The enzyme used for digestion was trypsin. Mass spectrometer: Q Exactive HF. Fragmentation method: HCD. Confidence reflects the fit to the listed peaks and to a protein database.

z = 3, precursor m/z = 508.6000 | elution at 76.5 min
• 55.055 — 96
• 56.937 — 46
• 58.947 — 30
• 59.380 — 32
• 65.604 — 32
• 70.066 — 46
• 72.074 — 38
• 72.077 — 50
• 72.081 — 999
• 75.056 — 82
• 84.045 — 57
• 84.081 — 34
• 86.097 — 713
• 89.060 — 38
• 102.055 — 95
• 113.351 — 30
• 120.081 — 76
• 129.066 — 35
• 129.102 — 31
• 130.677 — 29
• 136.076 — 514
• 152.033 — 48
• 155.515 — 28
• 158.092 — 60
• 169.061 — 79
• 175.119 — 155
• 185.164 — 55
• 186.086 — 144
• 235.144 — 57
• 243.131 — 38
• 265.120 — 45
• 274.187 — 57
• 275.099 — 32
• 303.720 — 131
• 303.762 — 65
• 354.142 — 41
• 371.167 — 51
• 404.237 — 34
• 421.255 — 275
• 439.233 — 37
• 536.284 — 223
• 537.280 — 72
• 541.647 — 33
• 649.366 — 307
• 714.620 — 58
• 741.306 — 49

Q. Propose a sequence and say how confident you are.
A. GQNAIEYVLDFVR (high)

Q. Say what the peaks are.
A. 72.08 = imm. V, 84.05 = imm. E-H2O, 86.10 = imm. L/I, 102.06 = imm. E, 120.08 = imm. F, 136.08 = imm. Y, 158.09 = a2, 169.06 = b2-NH3, 175.12 = y1, 186.09 = b2, 243.13 = int(IE), 274.19 = y2, 354.14 = b4-NH3, 371.17 = b4, 421.26 = y3, 536.28 = y4, 649.37 = y5

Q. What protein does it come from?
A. ATP synthase subunit a (atpB, A0A3F3H0W0), residues 48 to 60.

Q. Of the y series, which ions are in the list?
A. y1, y2, y3, y4 and y5.

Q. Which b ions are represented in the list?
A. b2 and b4.